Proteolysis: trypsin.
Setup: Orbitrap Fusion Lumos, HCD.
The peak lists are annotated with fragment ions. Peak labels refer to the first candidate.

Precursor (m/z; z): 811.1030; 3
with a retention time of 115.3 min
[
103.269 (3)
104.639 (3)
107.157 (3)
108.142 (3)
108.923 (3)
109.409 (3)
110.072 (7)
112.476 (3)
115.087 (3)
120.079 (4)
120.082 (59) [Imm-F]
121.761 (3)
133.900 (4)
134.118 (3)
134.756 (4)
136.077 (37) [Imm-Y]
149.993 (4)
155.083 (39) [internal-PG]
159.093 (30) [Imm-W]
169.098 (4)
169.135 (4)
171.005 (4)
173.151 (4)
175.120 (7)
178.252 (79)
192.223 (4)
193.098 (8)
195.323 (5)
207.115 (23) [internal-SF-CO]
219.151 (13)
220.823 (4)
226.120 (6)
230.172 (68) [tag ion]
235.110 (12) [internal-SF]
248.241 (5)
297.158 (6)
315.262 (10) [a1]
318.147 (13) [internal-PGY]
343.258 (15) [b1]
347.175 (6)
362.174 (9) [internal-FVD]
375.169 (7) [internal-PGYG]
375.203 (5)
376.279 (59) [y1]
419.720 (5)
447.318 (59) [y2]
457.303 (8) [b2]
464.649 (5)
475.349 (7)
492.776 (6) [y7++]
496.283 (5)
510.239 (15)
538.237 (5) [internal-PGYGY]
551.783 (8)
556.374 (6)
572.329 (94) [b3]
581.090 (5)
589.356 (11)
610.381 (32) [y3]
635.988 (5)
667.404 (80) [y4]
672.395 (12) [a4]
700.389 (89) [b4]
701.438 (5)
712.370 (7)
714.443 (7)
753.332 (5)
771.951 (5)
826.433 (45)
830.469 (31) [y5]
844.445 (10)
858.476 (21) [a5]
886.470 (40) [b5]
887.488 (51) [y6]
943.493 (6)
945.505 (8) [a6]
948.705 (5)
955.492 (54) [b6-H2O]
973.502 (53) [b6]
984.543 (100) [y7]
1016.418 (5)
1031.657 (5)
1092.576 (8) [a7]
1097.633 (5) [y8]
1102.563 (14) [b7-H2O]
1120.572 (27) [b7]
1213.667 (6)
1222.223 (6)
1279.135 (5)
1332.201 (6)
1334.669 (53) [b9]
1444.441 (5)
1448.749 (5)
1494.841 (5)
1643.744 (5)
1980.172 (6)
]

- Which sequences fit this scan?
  {"(tmt)-INDQWSFVDLPGYGYAK(tmt)": "99%"}

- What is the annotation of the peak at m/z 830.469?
  m/z 830.469 represents y5, namely the last 5 residues (YGYAK), charge 1+.

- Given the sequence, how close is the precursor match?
  The computed m/z is 811.0948; the error is therefore +10.1 ppm.

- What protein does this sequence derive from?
  Probable GTP-binding protein EngB (engB, B8FVH0), residues 68 to 84.

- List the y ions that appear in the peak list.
  y1, y2, y3, y4, y5, y6, y7 and y8.